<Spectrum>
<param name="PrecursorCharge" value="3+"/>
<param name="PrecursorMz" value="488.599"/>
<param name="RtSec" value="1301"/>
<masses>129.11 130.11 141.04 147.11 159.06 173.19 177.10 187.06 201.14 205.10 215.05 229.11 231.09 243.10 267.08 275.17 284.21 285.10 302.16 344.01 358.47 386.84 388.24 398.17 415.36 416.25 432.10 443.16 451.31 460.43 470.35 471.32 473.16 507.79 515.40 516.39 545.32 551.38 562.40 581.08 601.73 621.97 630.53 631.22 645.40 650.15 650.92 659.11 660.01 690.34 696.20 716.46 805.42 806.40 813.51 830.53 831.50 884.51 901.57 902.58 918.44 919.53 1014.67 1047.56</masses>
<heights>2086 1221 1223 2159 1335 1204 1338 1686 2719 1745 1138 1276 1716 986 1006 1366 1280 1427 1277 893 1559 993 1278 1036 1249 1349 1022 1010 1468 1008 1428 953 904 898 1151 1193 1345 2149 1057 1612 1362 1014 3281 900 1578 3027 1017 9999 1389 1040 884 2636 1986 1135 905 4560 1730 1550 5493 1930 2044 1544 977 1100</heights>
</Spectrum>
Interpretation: FGGTSLANAEQIKK (secure)
Formula: C64H106N18O21
Calculated mass: 1462.7780 Da
From protein: Aspartokinase (Ccel_0528, B8I6L8)
Location: 6-19
Organism: Ruminiclostridium cellulolyticum
Measured neutral mass: 1462.775 Da
Residues whose order the peaks leave open: G3-T4
Ions assigned: 659.11 [y13^2+], 901.57 [y8], 830.53 [y7], 630.53 [y12^2+], 716.46 [y6], 147.11 [y1], 551.38 [y10^2+], 129.11 [y1-H2O], 902.58 [y8 isotope], 205.10 [b2], 831.50 [y7 isotope], 187.06 [b2-H2O], 645.40 [y5], 884.51 [y8-NH3], 451.31 [y8^2+], 275.17 [y2], 545.32 [b6-H2O], 177.10 [a2], 388.24 [y3], 516.39 [y4], 1014.67 [y9], 813.51 [y7-NH3], 507.79 [y9^2+]

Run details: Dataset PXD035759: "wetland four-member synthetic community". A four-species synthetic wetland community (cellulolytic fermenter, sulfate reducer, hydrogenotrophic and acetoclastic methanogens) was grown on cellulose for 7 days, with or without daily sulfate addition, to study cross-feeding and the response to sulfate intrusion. Recorded for this sample: organism: Ruminiclostridium cellulolyticum + Desulfovibrio vulgaris + Methanospirillum hungatei + Methanosaeta concilii; strain: H10 + Hildenborough + JF-1 + GP6; material: cells (quad-culture cell pellet); medium: modified VM medium with 10 g/L cellulose. The proteins underwent trypsin digestion. Acquisition details: instrument LTQ Orbitrap Elite, fragmentation HCD. The fragment scans are low resolution (about ±0.5 m/z).